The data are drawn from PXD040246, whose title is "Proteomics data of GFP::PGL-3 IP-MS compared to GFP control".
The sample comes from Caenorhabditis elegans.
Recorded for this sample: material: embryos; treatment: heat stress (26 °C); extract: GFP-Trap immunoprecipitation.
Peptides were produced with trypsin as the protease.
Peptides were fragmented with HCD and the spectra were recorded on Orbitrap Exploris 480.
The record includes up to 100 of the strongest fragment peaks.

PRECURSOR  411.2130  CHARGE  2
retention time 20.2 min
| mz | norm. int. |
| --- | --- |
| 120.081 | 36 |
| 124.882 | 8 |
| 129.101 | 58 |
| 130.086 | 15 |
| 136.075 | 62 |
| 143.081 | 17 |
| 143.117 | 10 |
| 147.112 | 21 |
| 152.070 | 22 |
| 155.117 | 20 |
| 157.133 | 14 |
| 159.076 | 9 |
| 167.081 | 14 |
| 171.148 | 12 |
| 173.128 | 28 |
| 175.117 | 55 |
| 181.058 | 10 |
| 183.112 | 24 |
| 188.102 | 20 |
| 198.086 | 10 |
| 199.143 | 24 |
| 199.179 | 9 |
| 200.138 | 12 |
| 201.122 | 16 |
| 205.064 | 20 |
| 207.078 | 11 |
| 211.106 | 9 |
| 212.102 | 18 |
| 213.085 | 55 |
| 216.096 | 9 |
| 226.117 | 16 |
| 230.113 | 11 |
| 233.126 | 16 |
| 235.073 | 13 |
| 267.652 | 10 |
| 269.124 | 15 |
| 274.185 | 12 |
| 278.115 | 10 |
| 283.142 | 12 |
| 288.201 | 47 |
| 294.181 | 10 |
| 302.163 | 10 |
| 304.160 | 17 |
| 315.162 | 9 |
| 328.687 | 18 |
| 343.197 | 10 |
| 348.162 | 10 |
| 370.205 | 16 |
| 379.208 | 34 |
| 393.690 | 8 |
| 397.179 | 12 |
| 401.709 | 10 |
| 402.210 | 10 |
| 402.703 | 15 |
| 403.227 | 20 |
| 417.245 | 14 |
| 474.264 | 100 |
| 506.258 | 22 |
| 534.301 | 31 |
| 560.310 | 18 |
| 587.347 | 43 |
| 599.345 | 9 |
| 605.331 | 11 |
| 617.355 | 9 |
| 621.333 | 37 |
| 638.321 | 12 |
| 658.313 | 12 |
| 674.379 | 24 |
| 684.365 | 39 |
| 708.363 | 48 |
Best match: M[Oxidation]SLGLER
Conf.: 99%
Also possible: none in contention
Modified residues: oxidation on M1
Formula: C33H60N10O12S
Theoretical neutral mass: 820.4113 Da
Share of listed intensity explained: 23%
Bond coverage: 6 of 6
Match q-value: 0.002
Source protein: Exocyst complex component 5 (sec-10, Q18406)
Protein positions: 487-493
Taxon: Caenorhabditis elegans
Neutral mass: 820.411 Da
Matched peaks:
m/z 175.117: y1
m/z 207.078: a2
m/z 235.073: b2
m/z 294.181: y5++
m/z 304.160: y2
m/z 328.687: y6-H2O++
m/z 348.162: b3
m/z 402.210: p-H2O++
m/z 402.703: p-NH3++
m/z 417.245: y3
m/z 474.264: y4
m/z 587.347: y5
m/z 674.379: y6